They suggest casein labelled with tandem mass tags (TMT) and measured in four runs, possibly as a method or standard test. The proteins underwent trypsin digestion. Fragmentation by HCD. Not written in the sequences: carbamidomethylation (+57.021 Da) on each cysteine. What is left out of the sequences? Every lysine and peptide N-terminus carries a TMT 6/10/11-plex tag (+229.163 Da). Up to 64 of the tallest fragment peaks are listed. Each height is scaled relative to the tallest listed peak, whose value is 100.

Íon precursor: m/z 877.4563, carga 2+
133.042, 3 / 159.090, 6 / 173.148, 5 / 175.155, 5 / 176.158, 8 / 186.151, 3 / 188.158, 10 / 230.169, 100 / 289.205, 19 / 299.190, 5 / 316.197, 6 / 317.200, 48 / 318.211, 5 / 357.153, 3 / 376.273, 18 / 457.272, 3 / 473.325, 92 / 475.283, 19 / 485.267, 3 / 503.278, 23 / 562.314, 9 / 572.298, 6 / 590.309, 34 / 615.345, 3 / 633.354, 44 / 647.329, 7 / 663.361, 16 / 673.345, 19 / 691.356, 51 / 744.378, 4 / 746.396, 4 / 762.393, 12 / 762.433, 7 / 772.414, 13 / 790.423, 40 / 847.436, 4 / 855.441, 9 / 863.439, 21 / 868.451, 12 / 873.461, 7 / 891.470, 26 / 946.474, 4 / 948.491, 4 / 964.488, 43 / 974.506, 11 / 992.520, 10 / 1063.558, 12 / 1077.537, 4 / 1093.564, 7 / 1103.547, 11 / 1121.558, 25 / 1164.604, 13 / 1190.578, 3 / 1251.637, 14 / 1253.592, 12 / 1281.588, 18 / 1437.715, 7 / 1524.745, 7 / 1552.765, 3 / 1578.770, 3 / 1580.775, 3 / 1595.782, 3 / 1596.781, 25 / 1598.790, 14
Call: SWSTVTTECPK (99%)
Modifications: only the fixed ones
Theoretical neutral mass: 1752.9122 Da
Bonds covered: 10 of 10
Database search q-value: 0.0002
Neutral mass: 1752.898 Da
Identified fragments: 133.042 is imm(C(cam)); 159.090 is imm(W); 230.169 is cleaved tag; 289.205 is a1; 317.200 is b1; 376.273 is y1; 473.325 is y2; 475.283 is a2; 485.267 is b2-H2O; 503.278 is b2; 562.314 is a3; 572.298 is b3-H2O; 590.309 is b3; 615.345 is y3-H2O; 633.354 is y3; 663.361 is a4; 673.345 is b4-H2O; 691.356 is b4; 762.393 is y4; 762.433 is a5; 772.414 is b5-H2O; 790.423 is b5; 863.439 is y5; 868.451 is prec-H2O 2+; 873.461 is b6-H2O; 891.470 is b6; 946.474 is y6-H2O; 964.488 is y6; 974.506 is b7-H2O; 992.520 is b7; 1063.558 is y7; 1093.564 is a8; 1103.547 is b8-H2O; 1121.558 is b8; 1164.604 is y8; 1251.637 is y9; 1253.592 is a9; 1281.588 is b9; 1437.715 is y10